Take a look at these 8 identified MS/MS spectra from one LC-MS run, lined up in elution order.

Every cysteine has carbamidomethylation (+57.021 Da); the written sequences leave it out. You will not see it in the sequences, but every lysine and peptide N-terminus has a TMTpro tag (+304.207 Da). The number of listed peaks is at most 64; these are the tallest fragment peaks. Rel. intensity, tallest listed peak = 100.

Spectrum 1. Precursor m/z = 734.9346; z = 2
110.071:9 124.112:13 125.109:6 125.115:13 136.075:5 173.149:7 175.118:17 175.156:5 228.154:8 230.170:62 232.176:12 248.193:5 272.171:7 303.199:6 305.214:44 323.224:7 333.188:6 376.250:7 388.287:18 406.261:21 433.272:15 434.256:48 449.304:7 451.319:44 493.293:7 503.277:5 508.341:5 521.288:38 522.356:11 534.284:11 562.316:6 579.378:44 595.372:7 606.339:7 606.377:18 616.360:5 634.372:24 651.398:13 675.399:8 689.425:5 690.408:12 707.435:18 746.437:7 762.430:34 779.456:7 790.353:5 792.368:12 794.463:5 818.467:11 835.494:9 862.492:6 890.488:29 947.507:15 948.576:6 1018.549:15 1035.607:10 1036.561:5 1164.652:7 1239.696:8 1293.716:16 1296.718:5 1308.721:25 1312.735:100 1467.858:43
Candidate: ESLQQGAK
Estimated confidence: 99%
Peak identities: {"intact tag": 305.21, "a1": 406.26, "b1": 434.26, "y1": 451.32, "a2": 493.29, "b2-H2O": 503.28, "b2": 521.29, "y2": 522.36, "y3": 579.38, "a3": 606.38, "b3-H2O": 616.36, "b3": 634.37, "y4-H2O": 689.43, "y4-NH3": 690.41, "y4": 707.44, "b4": 762.43, "y5-NH3": 818.47, "y5": 835.49, "a5": 862.49, "b5": 890.49, "b6": 947.51, "y6": 948.58, "b7": 1018.55, "y7": 1035.61}

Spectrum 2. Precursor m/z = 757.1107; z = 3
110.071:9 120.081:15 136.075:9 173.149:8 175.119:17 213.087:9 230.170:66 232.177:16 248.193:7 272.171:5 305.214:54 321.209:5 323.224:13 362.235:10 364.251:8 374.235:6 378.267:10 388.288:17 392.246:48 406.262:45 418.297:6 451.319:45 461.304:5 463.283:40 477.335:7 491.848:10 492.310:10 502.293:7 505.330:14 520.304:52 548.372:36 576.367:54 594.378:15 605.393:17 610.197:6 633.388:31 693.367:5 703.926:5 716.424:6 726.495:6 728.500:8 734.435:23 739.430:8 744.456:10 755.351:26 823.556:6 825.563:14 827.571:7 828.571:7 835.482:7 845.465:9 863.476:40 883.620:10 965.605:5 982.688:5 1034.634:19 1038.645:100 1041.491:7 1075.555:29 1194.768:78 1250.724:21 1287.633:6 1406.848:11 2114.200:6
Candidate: SQITEPDPDVKK
Estimated confidence: 99%
Peak identities: {"intact tag": 305.21, "a1": 364.25, "b1": 392.25, "y1": 451.32, "y3^2": 491.85, "a2": 492.31, "b2-H2O": 502.29, "b2": 520.30, "a3": 605.39, "b3": 633.39, "y7^2": 703.93, "b4-H2O": 716.42, "b4": 734.44, "int. PDVK": 744.46, "a5": 835.48, "b5-H2O": 845.47, "b5": 863.48, "y2": 883.62, "y3": 982.69, "b7": 1075.56, "y5": 1194.77, "b9": 1287.63, "y7": 1406.85}

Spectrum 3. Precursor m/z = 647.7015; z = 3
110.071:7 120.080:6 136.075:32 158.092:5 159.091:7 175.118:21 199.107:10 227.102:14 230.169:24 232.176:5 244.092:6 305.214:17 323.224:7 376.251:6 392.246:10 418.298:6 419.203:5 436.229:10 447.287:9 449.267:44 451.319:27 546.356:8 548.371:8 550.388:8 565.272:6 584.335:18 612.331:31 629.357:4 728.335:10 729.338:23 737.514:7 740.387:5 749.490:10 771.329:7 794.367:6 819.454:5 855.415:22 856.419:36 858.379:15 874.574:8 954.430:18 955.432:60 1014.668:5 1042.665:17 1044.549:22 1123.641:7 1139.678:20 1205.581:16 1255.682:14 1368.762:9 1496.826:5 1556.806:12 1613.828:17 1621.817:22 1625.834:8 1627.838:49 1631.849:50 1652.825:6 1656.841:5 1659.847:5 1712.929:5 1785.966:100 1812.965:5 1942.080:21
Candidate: KCPEMLQSLAR
Estimated confidence: 90%
Peak identities: {"y1-NH3": 158.09, "y1": 175.12, "intact tag": 305.21, "b1": 737.51, "y9": 1044.55, "b4": 1123.64}

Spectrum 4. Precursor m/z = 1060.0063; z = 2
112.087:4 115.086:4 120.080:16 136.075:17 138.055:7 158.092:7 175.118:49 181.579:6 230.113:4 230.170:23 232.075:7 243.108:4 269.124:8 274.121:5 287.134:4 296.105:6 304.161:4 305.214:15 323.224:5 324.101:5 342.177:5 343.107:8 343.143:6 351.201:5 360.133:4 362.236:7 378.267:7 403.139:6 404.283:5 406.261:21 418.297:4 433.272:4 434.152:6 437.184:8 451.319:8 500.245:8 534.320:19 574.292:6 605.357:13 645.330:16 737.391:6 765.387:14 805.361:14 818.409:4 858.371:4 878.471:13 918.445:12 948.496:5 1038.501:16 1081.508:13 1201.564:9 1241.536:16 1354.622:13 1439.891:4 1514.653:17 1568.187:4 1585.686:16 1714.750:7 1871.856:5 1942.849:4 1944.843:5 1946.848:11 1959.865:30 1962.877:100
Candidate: TQACLCYICAGNVER
Estimated confidence: 99%
Peak identities: {"imm(R-NH3)": 112.09, "imm(Y)": 136.08, "y1-NH3": 158.09, "y1": 175.12, "int. AC": 232.08, "int. AGN": 243.11, "int. CL": 274.12, "y2-NH3": 287.13, "int. CY-CO": 296.11, "y2": 304.16, "intact tag": 305.21, "int. CY": 324.10, "int. AGNV": 342.18, "int. QAC": 360.13, "a1": 378.27, "int. CAGN": 403.14, "b1": 406.26, "int. CLC": 434.15, "int. LCY": 437.18, "y4-NH3": 500.25, "b2": 534.32, "y5": 574.29, "b3": 605.36, "y6": 645.33, "a4": 737.39, "b4": 765.39, "y7": 805.36, "b5": 878.47, "y8": 918.45, "b6": 1038.50, "y9": 1081.51, "b7": 1201.56, "y10": 1241.54, "y11": 1354.62, "y12": 1514.65, "y13": 1585.69}

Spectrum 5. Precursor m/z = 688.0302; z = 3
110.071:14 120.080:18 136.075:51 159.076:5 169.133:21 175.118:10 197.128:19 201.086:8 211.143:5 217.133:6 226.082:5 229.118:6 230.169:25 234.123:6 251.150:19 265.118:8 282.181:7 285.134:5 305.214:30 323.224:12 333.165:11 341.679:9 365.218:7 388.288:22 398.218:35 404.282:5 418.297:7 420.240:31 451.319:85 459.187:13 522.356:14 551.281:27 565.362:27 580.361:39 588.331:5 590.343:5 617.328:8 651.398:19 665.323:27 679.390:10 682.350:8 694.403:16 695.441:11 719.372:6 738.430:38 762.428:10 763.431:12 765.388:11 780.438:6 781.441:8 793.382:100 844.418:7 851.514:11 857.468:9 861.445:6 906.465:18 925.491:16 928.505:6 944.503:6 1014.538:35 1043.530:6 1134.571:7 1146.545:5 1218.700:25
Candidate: DMNQILDAYENK
Estimated confidence: 99%
Peak identities: {"imm(Y)": 136.08, "intact tag": 305.21, "b1": 420.24, "y1": 451.32, "b2": 551.28, "y2": 565.36, "b3": 665.32, "prec-NH3^3": 682.35, "y3": 694.40, "a4": 765.39, "b4": 793.38, "y4": 857.47, "b5": 906.47, "y5": 928.51, "y6": 1043.53, "b7": 1134.57}

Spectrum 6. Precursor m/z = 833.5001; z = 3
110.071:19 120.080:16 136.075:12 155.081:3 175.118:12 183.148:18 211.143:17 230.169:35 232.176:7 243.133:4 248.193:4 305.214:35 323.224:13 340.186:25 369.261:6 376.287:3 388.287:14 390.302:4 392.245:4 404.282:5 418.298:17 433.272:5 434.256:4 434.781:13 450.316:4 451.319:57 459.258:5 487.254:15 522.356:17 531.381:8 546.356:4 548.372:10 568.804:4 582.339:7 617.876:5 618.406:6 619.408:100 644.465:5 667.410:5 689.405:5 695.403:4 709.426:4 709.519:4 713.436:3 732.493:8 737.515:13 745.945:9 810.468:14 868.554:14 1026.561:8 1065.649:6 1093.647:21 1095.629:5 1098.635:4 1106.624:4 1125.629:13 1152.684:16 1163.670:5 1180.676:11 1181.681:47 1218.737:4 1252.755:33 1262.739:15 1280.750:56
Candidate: KMPESVPLEFIPAK
Estimated confidence: 99%
Peak identities: {"imm(F)": 120.08, "int. PL-CO": 183.15, "int. PL": 211.14, "int. LE": 243.13, "intact tag": 305.21, "int. PLE": 340.19, "b1^2": 369.26, "b2^2": 434.78, "y1": 451.32, "int. PLEF": 487.25, "y2": 522.36, "b5-H2O^2": 582.34, "y3": 619.41, "b7^2": 689.41, "a1": 709.52, "y4": 732.49, "b1": 737.52, "b8^2": 745.95, "b9^2": 810.47, "b2": 868.55, "b5-H2O": 1163.67, "b5": 1181.68, "y8": 1218.74, "a6": 1252.76, "b6-H2O": 1262.74, "b6": 1280.75}

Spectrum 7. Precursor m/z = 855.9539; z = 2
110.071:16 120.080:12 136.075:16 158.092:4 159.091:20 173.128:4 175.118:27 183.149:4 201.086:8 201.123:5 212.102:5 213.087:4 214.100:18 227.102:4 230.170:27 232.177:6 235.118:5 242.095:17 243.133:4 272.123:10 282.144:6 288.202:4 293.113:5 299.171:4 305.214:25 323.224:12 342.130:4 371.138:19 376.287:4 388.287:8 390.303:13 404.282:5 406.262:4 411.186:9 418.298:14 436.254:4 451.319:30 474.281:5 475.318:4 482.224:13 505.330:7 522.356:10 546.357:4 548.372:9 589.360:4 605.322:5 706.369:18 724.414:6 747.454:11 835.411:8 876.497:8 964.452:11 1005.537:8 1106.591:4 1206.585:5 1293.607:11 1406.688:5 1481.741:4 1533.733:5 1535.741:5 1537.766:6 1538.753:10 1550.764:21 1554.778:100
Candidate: LSLEEETMWLR
Estimated confidence: 99%
Peak identities: {"y1-NH3": 158.09, "imm(W)": 159.09, "y1": 175.12, "y2": 288.20, "intact tag": 305.21, "a1": 390.30, "b1": 418.30, "y3": 474.28, "b2": 505.33, "y4": 605.32, "y5": 706.37, "b4": 747.45, "y6": 835.41, "b5": 876.50, "y7": 964.45, "b6": 1005.54, "b7": 1106.59, "y9": 1206.59, "y10": 1293.61}

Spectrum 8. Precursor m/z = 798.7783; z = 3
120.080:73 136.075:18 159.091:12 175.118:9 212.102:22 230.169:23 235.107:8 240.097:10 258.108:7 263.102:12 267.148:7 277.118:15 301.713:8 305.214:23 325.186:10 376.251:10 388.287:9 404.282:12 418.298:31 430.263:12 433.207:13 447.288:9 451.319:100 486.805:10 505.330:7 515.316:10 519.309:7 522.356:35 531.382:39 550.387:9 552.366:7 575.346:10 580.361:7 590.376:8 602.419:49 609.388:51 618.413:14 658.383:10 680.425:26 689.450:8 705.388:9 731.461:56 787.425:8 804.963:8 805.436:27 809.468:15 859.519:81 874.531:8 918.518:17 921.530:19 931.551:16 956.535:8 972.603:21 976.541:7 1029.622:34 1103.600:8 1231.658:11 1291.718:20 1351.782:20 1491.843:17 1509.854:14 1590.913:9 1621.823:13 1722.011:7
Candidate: LLAEQLGFDFFEASAK
Estimated confidence: 99%
Peak identities: {"imm(F)": 120.08, "int. FD-CO": 235.11, "int. EQ-H2O": 240.10, "int. EQ": 258.11, "int. FD": 263.10, "int. FE": 277.12, "intact tag": 305.21, "b1": 418.30, "int. LGFD": 433.21, "y1": 451.32, "y2-NH3": 505.33, "y2": 522.36, "b2": 531.38, "b3": 602.42, "y3": 609.39, "y4": 680.43, "b4": 731.46, "y5": 809.47, "b5": 859.52, "y6": 956.54, "b6": 972.60, "b7": 1029.62, "y7": 1103.60, "b9": 1291.72}
Probably mixed in: AAQTELGQQILADFEEAFPSQGTK, 4+, precursor 797.68. Ions: b2 447.29, y2 552.37, b3 575.35, b5 805.44, b6 918.52, y6 921.53, b9 1231.66

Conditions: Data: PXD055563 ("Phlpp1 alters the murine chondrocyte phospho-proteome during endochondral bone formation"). The sample was obtained from Mus musculus. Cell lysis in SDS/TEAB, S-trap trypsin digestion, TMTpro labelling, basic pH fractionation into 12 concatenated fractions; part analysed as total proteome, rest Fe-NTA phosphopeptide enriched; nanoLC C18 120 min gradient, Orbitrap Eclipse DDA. Sample details: material: chondrocytes; extract: total protein (unenriched); fraction: 02. Proteolysis was carried out with trypsin.